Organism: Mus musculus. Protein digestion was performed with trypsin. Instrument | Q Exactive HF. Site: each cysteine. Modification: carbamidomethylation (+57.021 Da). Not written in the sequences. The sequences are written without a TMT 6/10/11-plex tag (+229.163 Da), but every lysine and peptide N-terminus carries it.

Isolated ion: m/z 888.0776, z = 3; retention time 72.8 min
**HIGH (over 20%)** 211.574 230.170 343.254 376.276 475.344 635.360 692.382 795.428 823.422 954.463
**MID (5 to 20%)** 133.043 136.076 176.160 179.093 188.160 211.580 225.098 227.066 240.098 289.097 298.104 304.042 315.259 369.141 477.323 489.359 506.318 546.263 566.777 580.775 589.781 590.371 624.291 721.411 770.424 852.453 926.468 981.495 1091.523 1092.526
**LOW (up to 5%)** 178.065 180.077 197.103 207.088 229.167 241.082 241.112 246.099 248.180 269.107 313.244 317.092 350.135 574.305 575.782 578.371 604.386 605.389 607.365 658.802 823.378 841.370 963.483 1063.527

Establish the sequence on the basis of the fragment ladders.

Precursor m/z 888.0776 at 3+ works out to 2661.211 Da neutral mass.

From the C-terminus, the y series, with water plus one proton (19.018) as its origin:
y1 376.276: +357.258 = K(+229.16)
y2 475.344: +99.068 = V
y3 590.371: +115.027 = D
y4 721.411: +131.040 = M
y5 852.453: +131.042 = M
y6 981.495: +129.042 = E
Remaining mass between the last y ion and MH+: 1680.72 = a gap of unknown composition

Starting from a proton (1.007), the b series reads from the N-terminus:
b1 343.254: +342.247 = L/I with the terminal +229.16
b2 506.318: +163.064 = Y
b3 635.360: +129.042 = E
b4 692.382: +57.022 = G
b5 823.422: +131.040 = M
b6 954.463: +131.041 = M
b7 1091.523: +137.060 = H

Between the cleavages of b 1091.523 and y 981.495, by the precursor mass: 590.21 = a gap of unknown composition

Result: LYEGMMH<590.21>EMMDVK, incomplete where a mass is shown. L = Leu or Ile.

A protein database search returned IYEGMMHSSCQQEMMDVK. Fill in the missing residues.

SSC[Carbamidomethyl]QQ weighs 590.212, for the gap of 590.21.
Whole peptide: calculated 2661.214 Da, measured 2661.211.

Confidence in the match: 0.99
Assignments: [(376.276, "y1"), (475.344, "y2"), (590.371, "y3"), (721.411, "y4"), (852.453, "y5"), (981.495, "y6"), (343.254, "b1"), (506.318, "b2"), (635.360, "b3"), (692.382, "b4"), (823.422, "b5"), (954.463, "b6"), (1091.523, "b7"), (546.263, "b7^2+"), (589.781, "b8^2+"), (841.370, "b12^2+"), (963.483, "y6-H2O"), (1092.526, "y7-NH3"), (580.775, "b8-H2O^2+"), (624.291, "b9-H2O^2+"), (315.259, "a1"), (607.365, "a3"), (795.428, "a5"), (926.468, "a6"), (1063.527, "a7"), (197.103, "int. HS-CO"), (207.088, "int. HS-H2O"), (225.098, "int. HS"), (241.112, "int. MH-CO"), (269.107, "int. MH"), (289.097, "int. CQ"), (350.135, "int. YEG"), (133.043, "Imm-C(cam)"), (136.076, "Imm-Y"), (230.170, "tag ion")]